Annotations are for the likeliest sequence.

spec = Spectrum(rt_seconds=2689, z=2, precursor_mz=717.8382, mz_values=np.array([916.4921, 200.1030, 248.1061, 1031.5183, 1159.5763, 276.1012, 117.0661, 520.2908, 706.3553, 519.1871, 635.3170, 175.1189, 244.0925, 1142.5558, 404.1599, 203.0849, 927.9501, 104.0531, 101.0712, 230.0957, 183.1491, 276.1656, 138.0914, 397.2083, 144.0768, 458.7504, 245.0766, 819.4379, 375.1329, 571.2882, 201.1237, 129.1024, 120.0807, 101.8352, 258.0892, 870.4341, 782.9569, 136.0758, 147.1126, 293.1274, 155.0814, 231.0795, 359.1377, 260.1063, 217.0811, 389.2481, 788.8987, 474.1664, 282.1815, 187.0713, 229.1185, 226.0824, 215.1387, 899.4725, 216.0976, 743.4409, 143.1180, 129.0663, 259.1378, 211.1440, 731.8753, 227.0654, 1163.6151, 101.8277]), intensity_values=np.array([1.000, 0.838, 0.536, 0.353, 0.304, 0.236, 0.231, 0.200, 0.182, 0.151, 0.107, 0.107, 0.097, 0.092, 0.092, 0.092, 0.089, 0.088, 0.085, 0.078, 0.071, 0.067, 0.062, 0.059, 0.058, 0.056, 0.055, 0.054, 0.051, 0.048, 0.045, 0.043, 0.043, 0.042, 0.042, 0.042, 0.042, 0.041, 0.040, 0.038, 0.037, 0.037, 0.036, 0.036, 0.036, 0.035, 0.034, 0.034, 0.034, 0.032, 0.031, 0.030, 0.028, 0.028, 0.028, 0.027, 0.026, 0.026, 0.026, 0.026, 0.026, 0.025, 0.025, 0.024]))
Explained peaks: 101.0712 [Q immonium], 104.0531 [M immonium], 117.0661 [a1], 175.1189 [y1], 183.1491 [internal PI-CO], 187.0713 [internal AD], 211.1440 [internal PI], 215.1387 [internal LT], 216.0976 [internal QD-CO], 244.0925 [internal QD], 248.1061 [a2], 258.0892 [b2-H2O], 259.1378 [y2-NH3], 260.1063 [internal MQ], 276.1012 [b2], 276.1656 [y2], 282.1815 [internal PIA], 375.1329 [internal MQD], 389.2481 [y3], 397.2083 [internal DPIA], 404.1599 [b3], 458.7504 [y8(2+)], 519.1871 [b4], 520.2908 [y4], 571.2882 [y10-H2O(2+)], 635.3170 [y5], 706.3553 [y6], 819.4379 [y7], 899.4725 [y8-NH3], 916.4921 [y8], 1031.5183 [y9], 1142.5558 [y10-NH3], 1159.5763 [y10]
Top hit: [Carbamidomethyl]-SMQDPIADMLTR (65%) or SM[Carbamidomethyl]QDPIADMLTR (10%)
Too few site-determining ions to place the modification firmly.
Observed mass: 1433.662 Da

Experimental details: Sample conditions: method: data-dependent acquisition. Protein digestion was performed with trypsin. MS2 fragmentation method: HCD.